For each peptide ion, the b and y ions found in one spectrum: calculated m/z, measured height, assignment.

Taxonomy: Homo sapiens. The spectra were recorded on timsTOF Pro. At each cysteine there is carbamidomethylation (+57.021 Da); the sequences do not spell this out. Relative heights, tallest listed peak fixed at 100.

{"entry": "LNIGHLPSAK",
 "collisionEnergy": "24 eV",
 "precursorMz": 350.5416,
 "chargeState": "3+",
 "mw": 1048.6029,
 "ms2": [[305.182, 33, "y3+"], [341.218, 66, "b3+"], [355.203, 100, "y7++"], [402.235, 67, "y4+"], [411.745, 69, "y8++"], [515.319, 68, "y5+"], [535.299, 47, "b5+"], [709.399, 49, "y7+"], [832.468, 17, "b8+"]]}

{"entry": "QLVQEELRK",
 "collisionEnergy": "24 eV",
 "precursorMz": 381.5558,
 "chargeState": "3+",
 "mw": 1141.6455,
 "ms2": [[273.174, 100, "y4++"], [341.218, 35, "b3+"], [401.725, 60, "y6++"], [416.298, 39, "y3+"], [451.259, 75, "y7++"], [545.341, 76, "y4+"], [674.383, 40, "y5+"], [802.442, 25, "y6+"]]}

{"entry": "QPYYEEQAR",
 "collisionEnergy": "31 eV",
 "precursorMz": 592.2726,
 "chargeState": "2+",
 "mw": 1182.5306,
 "ms2": [[374.215, 77, "y3+"], [503.257, 100, "y4+"], [632.300, 93, "y5+"], [795.363, 96, "y6+"], [958.427, 67, "y7+"]]}

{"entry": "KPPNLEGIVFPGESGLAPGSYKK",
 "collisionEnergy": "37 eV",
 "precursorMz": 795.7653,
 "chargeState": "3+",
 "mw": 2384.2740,
 "ms2": [[275.208, 100, "y2+"], [425.245, 88, "b8++"], [432.253, 18, "y8++"], [438.271, 38, "y3+"], [504.280, 57, "y10++"], [548.313, 30, "b10++"], [550.335, 62, "b5+"], [582.325, 50, "y5+"], [596.840, 89, "b11++"], [597.312, 64, "y12++"], [625.351, 83, "b12++"], [645.838, 87, "y13++"], [679.377, 95, "y6+"], [689.872, 54, "b13++"], [719.372, 74, "y14++"], [736.399, 40, "b7+"], [750.414, 76, "y7+"], [761.899, 39, "b15++"], [768.906, 71, "y15++"], [825.448, 21, "y16++"], [849.483, 54, "b8+"], [920.520, 46, "y9+"], [948.551, 41, "b9+"], [1007.552, 60, "y10+"], [1080.570, 87, "y21++"], [1095.620, 54, "b10+"], [1136.595, 84, "y11+"], [1193.616, 58, "y12+"], [1249.694, 52, "b12+"], [1290.669, 20, "y13+"], [1378.737, 59, "b13+"]]}

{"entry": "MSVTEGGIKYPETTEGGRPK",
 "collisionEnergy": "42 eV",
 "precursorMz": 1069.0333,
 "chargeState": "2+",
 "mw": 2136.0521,
 "ms2": [[318.148, 100, "b3+"], [514.310, 46, "y5+"], [605.260, 59, "b6+"], [775.365, 48, "b8+"], [845.448, 22, "y8+"], [974.490, 19, "y9+"], [1589.828, 32, "y15+"]]}

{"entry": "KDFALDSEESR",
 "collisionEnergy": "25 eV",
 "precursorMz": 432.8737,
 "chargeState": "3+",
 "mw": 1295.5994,
 "ms2": [[244.129, 77, "b2+"], [391.194, 66, "y3+"], [391.198, 73, "b3+"], [462.235, 25, "b4+"], [520.236, 37, "y4+"], [575.319, 86, "b5+"], [607.268, 81, "y5+"], [690.346, 9, "b6+"], [722.295, 100, "y6+"], [777.378, 32, "b7+"]]}

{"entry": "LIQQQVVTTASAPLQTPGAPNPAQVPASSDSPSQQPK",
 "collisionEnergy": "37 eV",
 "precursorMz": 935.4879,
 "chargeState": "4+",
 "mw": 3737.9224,
 "ms2": [[483.293, 25, "b4+"], [587.315, 79, "y5+"], [611.351, 56, "b5+"], [614.794, 100, "y12++"], [664.328, 68, "y13++"], [710.420, 49, "b6+"], [728.357, 76, "y14++"], [771.400, 45, "y7+"], [809.488, 25, "b7+"], [886.427, 32, "y8+"], [910.536, 58, "b8+"], [917.950, 53, "y18++"], [973.458, 33, "y9+"], [981.979, 66, "y20++"], [1030.506, 54, "y21++"], [1060.491, 44, "y10+"], [1081.030, 42, "y22++"], [1082.620, 18, "b10+"], [1131.528, 44, "y11+"], [1145.059, 63, "y23++"], [1169.652, 29, "b11+"], [1228.580, 58, "y12+"], [1250.127, 24, "y25++"], [1327.649, 31, "y13+"]]}

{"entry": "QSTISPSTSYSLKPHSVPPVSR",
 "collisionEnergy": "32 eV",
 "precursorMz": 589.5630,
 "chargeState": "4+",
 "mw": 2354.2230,
 "ms2": [[278.166, 77, "y5++"], [430.230, 67, "b4+"], [439.746, 49, "y8++"], [458.272, 54, "y4+"], [488.272, 100, "y9++"], [552.320, 72, "y10++"], [555.325, 61, "y5+"], [652.378, 59, "y12++"], [654.393, 68, "y6+"], [741.425, 59, "y7+"], [777.425, 30, "y14++"], [827.949, 83, "y15++"], [871.465, 75, "y16++"], [975.537, 48, "y9+"], [1103.632, 54, "y10+"]]}

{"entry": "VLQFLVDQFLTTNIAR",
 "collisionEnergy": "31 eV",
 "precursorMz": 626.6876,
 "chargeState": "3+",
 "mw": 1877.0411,
 "ms2": [[473.283, 57, "y4+"], [488.287, 100, "b4+"], [574.331, 27, "y5+"], [675.378, 63, "y6+"], [700.439, 41, "b6+"], [788.462, 35, "y7+"], [815.466, 7, "b7+"], [935.531, 39, "y8+"], [1063.589, 55, "y9+"]]}

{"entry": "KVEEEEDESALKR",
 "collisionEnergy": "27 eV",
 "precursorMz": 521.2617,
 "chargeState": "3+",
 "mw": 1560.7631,
 "ms2": [[228.171, 23, "b2+"], [287.687, 30, "y5++"], [303.214, 13, "y2+"], [352.208, 44, "y6++"], [357.213, 27, "b3+"], [372.674, 47, "b6++"], [409.722, 29, "y7++"], [416.298, 89, "y3+"], [474.243, 42, "y8++"], [486.256, 22, "b4+"], [487.335, 73, "y4+"], [538.225, 5, "b9++"], [538.765, 17, "y9++"], [574.367, 100, "y5+"], [603.286, 20, "y10++"], [615.298, 37, "b5+"], [667.807, 57, "y11++"], [703.410, 76, "y6+"], [717.341, 41, "y12++"], [744.341, 13, "b6+"], [818.437, 13, "y7+"], [859.368, 42, "b7+"], [947.479, 37, "y8+"], [988.411, 7, "b8+"], [1075.443, 20, "b9+"], [1076.522, 15, "y9+"], [1205.564, 17, "y10+"]]}

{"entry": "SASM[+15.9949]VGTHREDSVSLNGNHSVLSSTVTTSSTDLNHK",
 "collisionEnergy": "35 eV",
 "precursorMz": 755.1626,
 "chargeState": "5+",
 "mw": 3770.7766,
 "ms2": [[284.172, 95, "y2+"], [393.144, 68, "b4+"], [398.215, 40, "y3+"], [451.222, 38, "y8++"], [492.212, 53, "b5+"], [501.746, 100, "y9++"], [511.299, 97, "y4+"], [552.270, 36, "y10++"], [594.259, 49, "b11++"], [626.326, 36, "y5+"], [687.309, 47, "b13++"], [727.373, 60, "y6+"], [730.825, 54, "b14++"], [795.902, 43, "y15++"], [814.405, 57, "y7+"], [844.389, 38, "b16++"], [872.900, 56, "b17++"], [901.437, 59, "y8+"], [929.921, 56, "b18++"], [1002.485, 47, "y9+"], [1091.501, 35, "b21++"], [1103.533, 46, "y10+"], [1191.559, 70, "b23++"], [1303.649, 19, "y12+"]]}